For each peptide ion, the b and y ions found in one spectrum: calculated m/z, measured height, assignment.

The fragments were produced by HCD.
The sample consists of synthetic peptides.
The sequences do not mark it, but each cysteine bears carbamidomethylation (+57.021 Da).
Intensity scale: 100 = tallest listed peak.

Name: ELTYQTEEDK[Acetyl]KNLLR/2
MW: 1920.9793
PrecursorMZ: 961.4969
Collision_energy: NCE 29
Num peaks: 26
175.119 24 y1
243.134 26 b2
288.203 12 y2
344.182 34 b3
401.287 12 y3
507.245 5 b4
515.330 28 y4
529.304 1 y8²⁺
593.825 1 y9²⁺
643.425 18 y5
644.349 12 y10²⁺
708.378 21 y11²⁺
736.351 1 b6
789.910 54 y12²⁺
813.531 37 y6
840.434 69 y13²⁺
896.976 11 y14²⁺
928.557 28 y7
1057.600 39 y8
1109.463 1 b9
1186.643 49 y9
1287.690 100 y10
1415.749 43 y11
1521.707 1 b12
1578.812 17 y12
1679.860 8 y13

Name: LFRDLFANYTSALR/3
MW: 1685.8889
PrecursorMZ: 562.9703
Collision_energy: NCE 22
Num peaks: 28
175.119 4 y1
223.640 2 y4²⁺
261.160 2 b2
274.164 6 y5²⁺
288.203 5 y2
355.695 10 y6²⁺
359.240 11 y3
396.724 5 b6²⁺
412.717 9 y7²⁺
432.242 6 b7²⁺
446.272 73 y4
448.235 4 y8²⁺
489.264 16 b8²⁺
521.769 2 y9²⁺
532.288 3 b4
547.320 100 y5
570.795 23 b9²⁺
621.319 11 b10²⁺
645.372 10 b5
710.383 33 y6
713.875 5 y12²⁺
787.410 4 y13²⁺
792.440 19 b6
824.426 18 y7
863.477 20 b7
895.463 7 y8
977.520 27 b8
1140.584 4 b9

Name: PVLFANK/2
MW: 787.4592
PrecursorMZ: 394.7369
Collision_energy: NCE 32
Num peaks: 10
147.113 20 y1
197.128 82 b2
261.156 100 y2
310.213 32 b3
332.193 85 y3
457.281 5 b4
479.261 55 y4
592.345 79 y5
642.361 22 b6
691.414 49 y6

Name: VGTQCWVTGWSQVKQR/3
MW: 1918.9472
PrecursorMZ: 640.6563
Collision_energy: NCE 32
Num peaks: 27
157.097 24 b2
175.119 25 y1
258.145 9 b3
303.178 20 y2
373.219 22 y6²⁺
386.203 6 b4
431.272 40 y3
466.259 17 y7²⁺
494.770 33 y8²⁺
530.341 34 y4
545.294 100 y9²⁺
594.828 54 y10²⁺
658.399 28 y5
687.867 55 y11²⁺
732.313 5 b6
745.432 80 y6
767.883 85 y12²⁺
831.382 4 b7
831.912 16 y13²⁺
882.436 8 y14²⁺
910.947 38 y15²⁺
931.511 23 y7
988.532 56 y8
1089.580 84 y9
1188.648 33 y10
1374.728 8 y11
1534.758 3 y12

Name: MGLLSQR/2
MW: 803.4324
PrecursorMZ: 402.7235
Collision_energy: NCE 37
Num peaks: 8
175.119 53 y1
189.069 48 b2
302.153 13 b3
303.178 9 y2
390.210 59 y3
503.294 70 y4
616.378 24 y5
673.399 100 y6

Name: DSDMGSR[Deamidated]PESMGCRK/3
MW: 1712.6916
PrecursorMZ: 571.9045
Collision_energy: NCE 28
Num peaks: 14
147.113 1 y1
203.066 22 b2
318.093 45 b3
434.194 2 y7²⁺
482.721 39 y8²⁺
520.266 6 y4
561.263 8 y9²⁺
604.779 11 y10²⁺
633.290 100 y11²⁺
651.307 2 y5
698.810 45 y12²⁺
738.339 9 y6
756.324 44 y13²⁺
964.434 59 y8

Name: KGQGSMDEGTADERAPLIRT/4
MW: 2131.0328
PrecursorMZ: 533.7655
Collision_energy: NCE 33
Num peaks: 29
120.066 26 y1
186.124 4 b2
229.622 2 b5²⁺
276.167 4 y2
295.142 4 b6²⁺
300.197 6 y5²⁺
314.182 10 b3
352.655 4 b7²⁺
371.204 6 b4
381.216 1 y10³⁺
389.251 8 y3
413.767 11 y7²⁺
414.898 3 y11³⁺
417.177 1 b8²⁺
458.236 45 b5
478.288 100 y8²⁺
496.211 1 b10²⁺
502.335 3 y4
535.801 61 y9²⁺
571.320 71 y10²⁺
589.276 23 b6
599.388 10 y5
621.844 33 y11²⁺
650.354 91 y12²⁺
704.303 39 b7
714.876 20 y13²⁺
772.389 17 y14²⁺
833.346 4 b8
890.367 4 b9